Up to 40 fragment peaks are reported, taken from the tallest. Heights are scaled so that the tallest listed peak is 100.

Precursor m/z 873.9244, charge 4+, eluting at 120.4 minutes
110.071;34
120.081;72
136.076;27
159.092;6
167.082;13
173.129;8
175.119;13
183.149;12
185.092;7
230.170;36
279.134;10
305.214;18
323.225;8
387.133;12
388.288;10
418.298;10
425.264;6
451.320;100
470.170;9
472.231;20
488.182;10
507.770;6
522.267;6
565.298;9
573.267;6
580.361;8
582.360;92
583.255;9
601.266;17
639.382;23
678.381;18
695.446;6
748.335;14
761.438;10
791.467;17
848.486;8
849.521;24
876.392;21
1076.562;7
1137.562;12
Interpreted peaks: 110.07 is Imm-H, 120.08 is Imm-F, 136.08 is Imm-Y, 167.08 is int(PS-H2O), 185.09 is int(PS), 305.21 is whole tag, 387.13 is b(3), 451.32 is y(1), 470.17 is b(4)-H2O, 488.18 is b(4), 573.27 is a(5), 582.36 is y(2), 583.26 is b(5)-H2O, 601.27 is b(5), 695.45 is y(3), 748.34 is b(6), 876.39 is b(7)
Match: C[+57.0215]PETLFQPSFIGMESAGIHETTYNSIMK[+304.2071]
Confidence: probable
Not ruled out: none
Modifications: carbamidomethylation on C1 and a TMTpro tag on K28
Molecular formula: C148[13C]7H239N35[15N]2O48S3
Precursor error: -1.5 ppm
Order not fixed by the main ion series: C1-E3, P8-S25

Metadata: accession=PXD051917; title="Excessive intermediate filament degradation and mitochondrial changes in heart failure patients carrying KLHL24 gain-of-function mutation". The biological material was derived from Homo sapiens. Protein cleavage by trypsin. Instrument used: Orbitrap Exploris 480. Fragmentation used: HCD.